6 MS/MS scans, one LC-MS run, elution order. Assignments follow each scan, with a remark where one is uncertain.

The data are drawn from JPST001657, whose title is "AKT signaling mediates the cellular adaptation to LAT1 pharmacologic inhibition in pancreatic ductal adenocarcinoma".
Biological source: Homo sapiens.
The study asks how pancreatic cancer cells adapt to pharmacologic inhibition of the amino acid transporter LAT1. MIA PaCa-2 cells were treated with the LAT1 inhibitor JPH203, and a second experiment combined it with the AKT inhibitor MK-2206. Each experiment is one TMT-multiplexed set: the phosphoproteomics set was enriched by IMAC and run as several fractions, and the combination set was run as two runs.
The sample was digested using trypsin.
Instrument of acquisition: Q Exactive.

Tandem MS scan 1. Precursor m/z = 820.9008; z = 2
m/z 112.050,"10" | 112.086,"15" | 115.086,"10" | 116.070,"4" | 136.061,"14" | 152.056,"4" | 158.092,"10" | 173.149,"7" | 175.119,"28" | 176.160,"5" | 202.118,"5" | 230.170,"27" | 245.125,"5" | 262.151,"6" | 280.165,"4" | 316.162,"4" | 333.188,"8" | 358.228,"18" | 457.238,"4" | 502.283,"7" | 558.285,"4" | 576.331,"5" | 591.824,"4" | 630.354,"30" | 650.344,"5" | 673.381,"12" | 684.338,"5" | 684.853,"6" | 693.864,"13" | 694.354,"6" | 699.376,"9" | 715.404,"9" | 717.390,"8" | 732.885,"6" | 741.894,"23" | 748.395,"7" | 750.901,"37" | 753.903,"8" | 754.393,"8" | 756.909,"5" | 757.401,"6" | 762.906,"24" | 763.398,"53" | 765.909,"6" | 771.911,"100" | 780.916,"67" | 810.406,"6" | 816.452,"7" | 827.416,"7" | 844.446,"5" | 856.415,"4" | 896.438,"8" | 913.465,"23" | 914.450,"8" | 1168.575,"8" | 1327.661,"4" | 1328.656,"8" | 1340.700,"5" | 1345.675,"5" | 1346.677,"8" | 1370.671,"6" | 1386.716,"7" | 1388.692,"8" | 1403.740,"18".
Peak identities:
- y1 +R, 175.119
- y2 +S, 262.151
- y3 +A, 333.188
- y6 +PSL, 630.354
- b1 +(+229.16)-Q, 358.228
- b3 +GS, 502.283
- b5 +GR, 715.404
- b6 +E, 844.446
- y1-NH3, 158.092
- y2-NH3, 245.125
- y3-NH3, 316.162
- y7-H3PO4, 699.376
- b6-NH3, 827.416
- b7-H3PO4, 913.465
- b7-H3PO4++, 457.238
- b12-H3PO4++, 684.853
- a6, 816.452
- precursor-H3PO4++, 771.911
- imm(R-NH3), 112.086
- whole tag, 230.170
Top hit: (+229.16)-QGSGRES(+79.97)PSLASR (very high)
Calculated mass: 1639.7882 Da
Precursor mass error: -0.7 ppm
Cleavages seen: 8 of 12
Protein match: Ataxin-2-like protein (ATXN2L, Q8WWM7)
Taxon: Homo sapiens
Neutral mass: 1639.787 Da

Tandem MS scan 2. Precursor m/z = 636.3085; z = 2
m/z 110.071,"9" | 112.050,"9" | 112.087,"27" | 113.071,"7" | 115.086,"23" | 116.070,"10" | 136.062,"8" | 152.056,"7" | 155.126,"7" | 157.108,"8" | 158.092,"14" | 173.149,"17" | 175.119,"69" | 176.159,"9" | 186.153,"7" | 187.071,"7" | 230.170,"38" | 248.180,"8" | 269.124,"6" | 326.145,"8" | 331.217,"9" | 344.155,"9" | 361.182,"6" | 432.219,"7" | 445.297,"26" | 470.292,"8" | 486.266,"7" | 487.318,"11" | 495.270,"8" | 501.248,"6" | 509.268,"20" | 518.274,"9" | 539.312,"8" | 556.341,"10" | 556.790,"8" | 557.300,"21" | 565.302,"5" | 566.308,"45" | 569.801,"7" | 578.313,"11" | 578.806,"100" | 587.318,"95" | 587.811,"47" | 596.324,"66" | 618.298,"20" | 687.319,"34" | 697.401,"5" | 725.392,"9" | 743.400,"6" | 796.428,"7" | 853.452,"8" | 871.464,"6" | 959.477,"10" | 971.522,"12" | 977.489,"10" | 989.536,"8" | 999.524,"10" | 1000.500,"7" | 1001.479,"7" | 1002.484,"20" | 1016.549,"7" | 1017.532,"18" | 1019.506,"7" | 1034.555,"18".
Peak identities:
- y1 +R, 175.119
- y3 +GE, 361.182
- y4 +A, 432.219
- y5 +W, 618.298
- b1 +(+229.16)-T, 331.217
- b2 +R, 487.318
- y1-H2O, 157.108
- y1-NH3, 158.092
- y3-NH3, 344.155
- y6-H3PO4, 687.319
- b2-NH3, 470.292
- b3-H3PO4, 556.341
- b7-H3PO4, 999.524
- precursor-H3PO4++, 587.318
- imm(R-NH3), 112.087
- whole tag, 230.170
Top hit: (+229.16)-TRS(+79.97)WAGER (very high)
Calculated mass: 1270.6022 Da
Precursor mass error: +0.2 ppm
Cleavages seen: 6 of 7
Protein match: M-phase inducer phosphatase 2 (CDC25B, P30305)
Taxon: Homo sapiens
Neutral mass: 1270.602 Da

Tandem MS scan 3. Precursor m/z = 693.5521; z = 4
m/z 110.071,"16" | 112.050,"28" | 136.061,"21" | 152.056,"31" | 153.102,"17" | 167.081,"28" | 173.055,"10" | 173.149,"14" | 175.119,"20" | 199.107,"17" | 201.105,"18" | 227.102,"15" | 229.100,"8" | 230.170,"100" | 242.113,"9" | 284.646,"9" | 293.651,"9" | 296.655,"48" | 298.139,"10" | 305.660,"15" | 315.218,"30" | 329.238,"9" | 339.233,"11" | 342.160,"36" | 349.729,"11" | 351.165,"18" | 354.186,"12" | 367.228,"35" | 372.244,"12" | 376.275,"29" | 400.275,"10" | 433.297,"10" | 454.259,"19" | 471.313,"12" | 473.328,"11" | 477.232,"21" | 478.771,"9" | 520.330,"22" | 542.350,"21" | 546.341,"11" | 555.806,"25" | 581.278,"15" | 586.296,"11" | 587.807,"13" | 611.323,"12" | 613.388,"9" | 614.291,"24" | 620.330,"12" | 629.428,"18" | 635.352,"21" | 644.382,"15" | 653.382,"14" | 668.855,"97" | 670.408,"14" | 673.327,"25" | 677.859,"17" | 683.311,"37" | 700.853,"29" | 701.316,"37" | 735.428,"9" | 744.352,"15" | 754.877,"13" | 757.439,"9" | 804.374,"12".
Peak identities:
- y1 +K(+229.16), 376.275
- y3 +PR, 629.428
- y3++, 315.218
- b1 +(+229.16)-H, 367.228
- b2 +S, 454.259
- b3 +C(+57.02), 614.291
- b4 +S, 701.316
- b4++, 351.165
- y4-H3PO4++, 349.729
- y6-H3PO4++, 478.771
- y8-H3PO4++, 587.807
- y10-H3PO4++, 700.853
- b4-H2O, 683.311
- b4-H2O++, 342.160
- a1, 339.233
- a3, 586.296
- a4, 673.327
- internal PEA, 298.139
- imm(H), 110.071
- whole tag, 230.170
Top hit: (+229.16)-HSC(+57.02)SPMGDGDPEAM(+15.99)EES(+79.97)PRK(+229.16) (very high)
Calculated mass: 2770.1804 Da
Precursor mass error: -0.4 ppm
Cleavages seen: 6 of 19
Protein match: Ubiquitin carboxyl-terminal hydrolase 36 (USP36, Q9P275)
Taxon: Homo sapiens
Neutral mass: 2770.179 Da

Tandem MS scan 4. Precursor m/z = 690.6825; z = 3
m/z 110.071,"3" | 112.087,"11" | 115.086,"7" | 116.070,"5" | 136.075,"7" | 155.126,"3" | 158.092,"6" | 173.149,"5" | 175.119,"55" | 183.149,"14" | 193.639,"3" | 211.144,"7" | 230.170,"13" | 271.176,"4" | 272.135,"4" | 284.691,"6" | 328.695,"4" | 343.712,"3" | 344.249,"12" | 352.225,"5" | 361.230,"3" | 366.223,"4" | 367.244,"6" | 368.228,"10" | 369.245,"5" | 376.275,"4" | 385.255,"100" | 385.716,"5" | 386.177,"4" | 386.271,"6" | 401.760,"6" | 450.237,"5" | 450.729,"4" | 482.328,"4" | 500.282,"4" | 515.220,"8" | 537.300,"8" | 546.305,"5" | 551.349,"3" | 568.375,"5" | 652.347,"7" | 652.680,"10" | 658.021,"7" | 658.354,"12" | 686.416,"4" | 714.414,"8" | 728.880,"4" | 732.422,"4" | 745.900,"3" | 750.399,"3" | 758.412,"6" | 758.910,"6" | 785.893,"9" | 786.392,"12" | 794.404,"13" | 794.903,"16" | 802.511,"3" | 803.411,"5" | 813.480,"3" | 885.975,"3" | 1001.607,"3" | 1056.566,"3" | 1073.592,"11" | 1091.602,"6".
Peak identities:
- y1 +R, 175.119
- y3 +PI, 385.255
- y4 +D, 500.282
- y5++ +R, 328.695
- y6++ +N, 385.716
- y7++ +E, 450.237
- b1 +(+229.16)-R, 386.271
- b1++, 193.639
- y1-NH3, 158.092
- y2-NH3, 271.176
- y3-H2O, 367.244
- y3-NH3, 368.228
- b2-NH3, 482.328
- b3-H3PO4, 568.375
- b3-H3PO4++, 284.691
- b4-H3PO4++, 366.223
- b7-H3PO4, 1073.592
- b7-H3PO4++, 537.300
- b11-H3PO4++, 794.404
- precursor-H3PO4+++, 658.021
- internal PI-CO, 183.149
- internal PI, 211.144
- internal RD, 272.135
- internal NRD, 386.177
- internal DENR, 515.220
- imm(R-NH3), 112.087
- imm(Y), 136.075
- whole tag, 230.170
- precursor-H3PO4+++ 13C, 658.354
- b11-H3PO4++ 13C, 794.903
Top hit: (+229.16)-RIS(+79.97)YVQDENRDPIR (very high)
Calculated mass: 2069.0258 Da
Precursor mass error: -0.1 ppm
Cleavages seen: 7 of 13
Protein match: Inner centromere protein (INCENP, Q9NQS7)
Taxon: Homo sapiens
Neutral mass: 2069.026 Da

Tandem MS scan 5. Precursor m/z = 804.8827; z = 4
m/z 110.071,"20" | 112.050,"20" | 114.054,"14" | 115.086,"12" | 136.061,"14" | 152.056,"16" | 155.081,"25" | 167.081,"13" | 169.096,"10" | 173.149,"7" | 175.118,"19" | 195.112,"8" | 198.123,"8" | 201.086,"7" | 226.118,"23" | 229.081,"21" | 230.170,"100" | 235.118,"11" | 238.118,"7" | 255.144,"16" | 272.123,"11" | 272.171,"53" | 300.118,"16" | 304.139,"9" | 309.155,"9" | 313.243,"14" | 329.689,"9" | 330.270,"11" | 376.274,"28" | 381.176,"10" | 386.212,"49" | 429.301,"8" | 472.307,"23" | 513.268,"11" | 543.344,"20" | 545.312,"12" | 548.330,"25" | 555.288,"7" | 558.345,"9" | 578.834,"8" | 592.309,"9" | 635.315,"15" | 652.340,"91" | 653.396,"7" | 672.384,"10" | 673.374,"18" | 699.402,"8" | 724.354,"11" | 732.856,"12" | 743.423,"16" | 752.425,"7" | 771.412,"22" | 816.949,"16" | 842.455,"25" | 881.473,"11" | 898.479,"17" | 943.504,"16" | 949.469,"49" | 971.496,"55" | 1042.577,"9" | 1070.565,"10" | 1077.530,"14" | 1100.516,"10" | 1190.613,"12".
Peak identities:
- y1 +R, 175.118
- y2 +P, 272.171
- y5 +PGE, 555.288
- y6 +P, 652.340
- y9 +PAE, 949.469
- y10 +Q, 1077.530
- y11 +L, 1190.613
- b1 +(+42.01)-A, 114.054
- b2 +D, 229.081
- b3 +A, 300.118
- b5 +NK(+229.16), 771.412
- b5++, 386.212
- b6 +A, 842.455
- b7 +E, 971.496
- b8 +V, 1070.565
- y2-NH3, 255.144
- y6-NH3, 635.315
- a2, 201.086
- a3, 272.123
- a5, 743.423
- a7, 943.504
- a8, 1042.577
- internal PG, 155.081
- internal PA, 169.096
- internal PP, 195.112
- internal QP-CO, 198.123
- internal QP, 226.118
- internal PH, 235.118
- internal EPPG, 381.176
- internal K(+229.16)A, 429.301
- internal NK(+229.16), 472.307
- internal ANK(+229.16), 543.344
- internal K(+229.16)AE, 558.345
- internal NK(+229.16)AE, 672.384
- imm(H), 110.071
- whole tag, 230.170
Top hit: (+42.01)-ADANK(+229.16)AEVPGATGGDS(+79.97)PHLQPAEPPGEPR (moderate); alternatively (+42.01)-ADANK(+229.16)AEVPGAT(+79.97)GGDSPHLQPAEPPGEPR (very low)
These differ only in where the modification sits.
Protein match: Myelin expression factor 2 (MYEF2, Q9P2K5)
Taxon: Homo sapiens
Neutral mass: 3215.502 Da

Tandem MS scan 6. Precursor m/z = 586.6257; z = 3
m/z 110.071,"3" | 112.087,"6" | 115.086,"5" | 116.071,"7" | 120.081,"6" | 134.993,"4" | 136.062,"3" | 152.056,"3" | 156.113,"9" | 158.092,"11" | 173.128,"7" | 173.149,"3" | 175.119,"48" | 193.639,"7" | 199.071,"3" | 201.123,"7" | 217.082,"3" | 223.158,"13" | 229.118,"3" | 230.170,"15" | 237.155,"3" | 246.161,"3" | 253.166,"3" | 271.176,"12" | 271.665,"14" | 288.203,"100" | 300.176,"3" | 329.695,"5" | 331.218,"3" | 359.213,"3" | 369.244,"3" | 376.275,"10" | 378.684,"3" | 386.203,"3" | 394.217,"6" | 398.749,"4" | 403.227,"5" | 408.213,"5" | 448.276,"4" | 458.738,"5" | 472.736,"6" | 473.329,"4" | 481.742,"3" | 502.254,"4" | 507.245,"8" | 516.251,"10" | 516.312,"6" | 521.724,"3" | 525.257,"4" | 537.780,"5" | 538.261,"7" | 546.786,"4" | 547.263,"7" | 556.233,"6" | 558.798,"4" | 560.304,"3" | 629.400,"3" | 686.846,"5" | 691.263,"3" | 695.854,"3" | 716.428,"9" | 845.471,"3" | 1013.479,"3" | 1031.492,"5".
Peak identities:
- y1 +R, 175.119
- y2 +L, 288.203
- y3 +D, 403.227
- y4 +L, 516.312
- y5 +I, 629.400
- y6 +S, 716.428
- y7 +E, 845.471
- b1++ +(+229.16)-R, 193.639
- b2++ +S, 237.155
- b7++, 521.724
- y1-NH3, 158.092
- y2-NH3, 271.176
- y3-NH3, 386.203
- b3-H3PO4++, 271.665
- b4-H3PO4++, 300.176
- b6-H3PO4++, 408.213
- b7-H3PO4++, 472.736
- b8-H3PO4, 1031.492
- b8-H3PO4++, 516.251
- b8-H2O++, 556.233
- b11-H3PO4++, 686.846
- internal SI-CO, 173.128
- internal SE-H2O, 199.071
- internal SI, 201.123
- internal SE, 217.082
- internal LD, 229.118
- imm(R-NH3), 112.087
- whole tag, 230.170
Top hit: (+229.16)-RSS(+79.97)GSEESILDLR (high); alternatively (+229.16)-RS(+79.97)SGSEESILDLR (very low)
These differ only in where the modification sits.
Calculated mass: 1756.8559 Da
Precursor mass error: -0.4 ppm
Cleavages seen: 9 of 12
Protein match: Protein phosphatase 1 regulatory subunit 26 (PPP1R26, Q5T8A7)
Taxon: Homo sapiens
Neutral mass: 1756.855 Da